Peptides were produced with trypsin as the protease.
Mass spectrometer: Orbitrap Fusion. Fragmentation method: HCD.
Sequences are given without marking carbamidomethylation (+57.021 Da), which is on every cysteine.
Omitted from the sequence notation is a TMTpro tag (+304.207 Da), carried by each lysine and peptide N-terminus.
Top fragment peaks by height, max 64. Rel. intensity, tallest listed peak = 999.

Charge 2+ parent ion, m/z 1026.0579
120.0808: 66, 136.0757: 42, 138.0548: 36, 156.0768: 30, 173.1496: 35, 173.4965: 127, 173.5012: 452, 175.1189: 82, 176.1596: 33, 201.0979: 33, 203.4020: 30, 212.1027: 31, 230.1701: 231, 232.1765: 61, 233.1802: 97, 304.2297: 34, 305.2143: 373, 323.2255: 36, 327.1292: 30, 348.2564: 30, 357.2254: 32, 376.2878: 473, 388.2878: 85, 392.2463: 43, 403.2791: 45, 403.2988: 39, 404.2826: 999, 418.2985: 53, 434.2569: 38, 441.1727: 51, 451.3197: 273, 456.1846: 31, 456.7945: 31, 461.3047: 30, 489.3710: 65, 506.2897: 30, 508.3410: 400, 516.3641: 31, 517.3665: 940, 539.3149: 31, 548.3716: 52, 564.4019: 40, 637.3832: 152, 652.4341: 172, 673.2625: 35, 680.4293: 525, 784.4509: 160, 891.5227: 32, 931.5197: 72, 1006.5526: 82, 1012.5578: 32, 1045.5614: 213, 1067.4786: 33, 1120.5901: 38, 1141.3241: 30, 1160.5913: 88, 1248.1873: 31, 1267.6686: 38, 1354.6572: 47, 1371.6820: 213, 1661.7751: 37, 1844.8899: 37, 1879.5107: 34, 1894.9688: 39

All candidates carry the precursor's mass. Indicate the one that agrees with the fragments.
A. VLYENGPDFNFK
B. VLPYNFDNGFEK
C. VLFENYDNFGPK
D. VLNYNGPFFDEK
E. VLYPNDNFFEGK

E, which is VLYPNDNFFEGK. Ion matches (b and y): 5 for A, 7 for B, 4 for C, 3 for D and 15 for E.

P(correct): 0.99
Fragment ions: 451.3197 (y_1); 508.3410 (y_2); 637.3832 (y_3); 784.4509 (y_4); 931.5197 (y_5); 1045.5614 (y_6); 1160.5913 (y_7); 1371.6820 (y_9); 404.2826 (b_1); 517.3665 (b_2); 680.4293 (b_3); 891.5227 (b_5); 1006.5526 (b_6); 1120.5901 (b_7); 1267.6686 (b_8); 1354.6572 (y_9-NH3); 376.2878 (a_1); 489.3710 (a_2); 652.4341 (a_3); 212.1027 (internal PN); 327.1292 (internal PND); 441.1727 (internal PNDN); 120.0808 (F immonium); 136.0757 (Y immonium); 305.2143 (tag ion)